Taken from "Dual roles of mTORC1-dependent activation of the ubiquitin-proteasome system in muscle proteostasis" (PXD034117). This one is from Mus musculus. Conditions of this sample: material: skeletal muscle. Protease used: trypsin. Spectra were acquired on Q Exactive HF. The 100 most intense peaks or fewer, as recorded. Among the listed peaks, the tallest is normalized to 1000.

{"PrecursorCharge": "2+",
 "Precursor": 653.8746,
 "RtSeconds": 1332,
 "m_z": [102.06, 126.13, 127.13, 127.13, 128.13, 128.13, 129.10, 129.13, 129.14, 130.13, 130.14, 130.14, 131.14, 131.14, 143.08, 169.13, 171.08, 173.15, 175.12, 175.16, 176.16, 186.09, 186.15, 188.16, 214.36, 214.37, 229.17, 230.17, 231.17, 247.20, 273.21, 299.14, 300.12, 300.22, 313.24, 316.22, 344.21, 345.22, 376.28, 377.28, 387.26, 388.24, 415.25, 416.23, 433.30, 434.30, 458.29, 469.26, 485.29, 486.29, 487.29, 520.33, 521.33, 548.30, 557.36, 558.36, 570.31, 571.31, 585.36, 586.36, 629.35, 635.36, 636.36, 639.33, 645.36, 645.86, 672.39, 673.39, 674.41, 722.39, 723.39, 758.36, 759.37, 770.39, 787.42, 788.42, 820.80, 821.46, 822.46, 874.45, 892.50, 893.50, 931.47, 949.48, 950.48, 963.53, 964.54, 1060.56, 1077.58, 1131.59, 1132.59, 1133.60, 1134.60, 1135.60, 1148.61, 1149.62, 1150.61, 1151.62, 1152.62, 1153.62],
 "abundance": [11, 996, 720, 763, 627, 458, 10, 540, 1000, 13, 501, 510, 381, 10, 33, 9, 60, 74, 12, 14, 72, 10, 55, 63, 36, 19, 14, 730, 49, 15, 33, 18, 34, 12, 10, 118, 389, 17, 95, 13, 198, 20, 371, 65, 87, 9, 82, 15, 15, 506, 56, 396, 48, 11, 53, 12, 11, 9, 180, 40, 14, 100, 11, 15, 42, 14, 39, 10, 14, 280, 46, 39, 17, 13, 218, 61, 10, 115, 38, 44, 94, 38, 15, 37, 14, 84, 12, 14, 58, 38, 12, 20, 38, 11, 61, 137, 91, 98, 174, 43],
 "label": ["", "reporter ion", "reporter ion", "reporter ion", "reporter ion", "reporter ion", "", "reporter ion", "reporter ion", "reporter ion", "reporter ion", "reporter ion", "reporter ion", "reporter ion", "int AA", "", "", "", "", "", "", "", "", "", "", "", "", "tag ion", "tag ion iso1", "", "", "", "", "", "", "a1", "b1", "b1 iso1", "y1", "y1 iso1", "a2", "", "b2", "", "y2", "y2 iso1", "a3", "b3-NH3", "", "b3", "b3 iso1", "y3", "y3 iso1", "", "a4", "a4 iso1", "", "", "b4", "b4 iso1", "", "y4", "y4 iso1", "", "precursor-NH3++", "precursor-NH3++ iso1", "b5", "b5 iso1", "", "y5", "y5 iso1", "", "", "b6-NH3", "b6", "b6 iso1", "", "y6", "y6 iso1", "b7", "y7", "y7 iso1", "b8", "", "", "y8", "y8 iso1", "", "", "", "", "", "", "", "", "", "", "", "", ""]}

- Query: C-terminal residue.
  Lysine, K.

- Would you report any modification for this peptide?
  The answer is yes: a TMT 6/10/11-plex tag on the N-terminus and a TMT 6/10/11-plex tag on K9.

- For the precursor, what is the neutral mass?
  Applying (m/z − 1.00728) × 2 yields 1305.735 Da.

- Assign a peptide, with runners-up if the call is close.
  (+229.16)-NAAVSDSGK(+229.16) 0.99

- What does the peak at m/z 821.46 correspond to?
  m/z 821.46 is y6: the last 6 residues (VSDSGK), charge 1+.

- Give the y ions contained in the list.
  y1, y2, y3, y4, y5, y6, y7 and y8.

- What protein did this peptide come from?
  Titin (Ttn, A2ASS6), residues 34984 to 34992.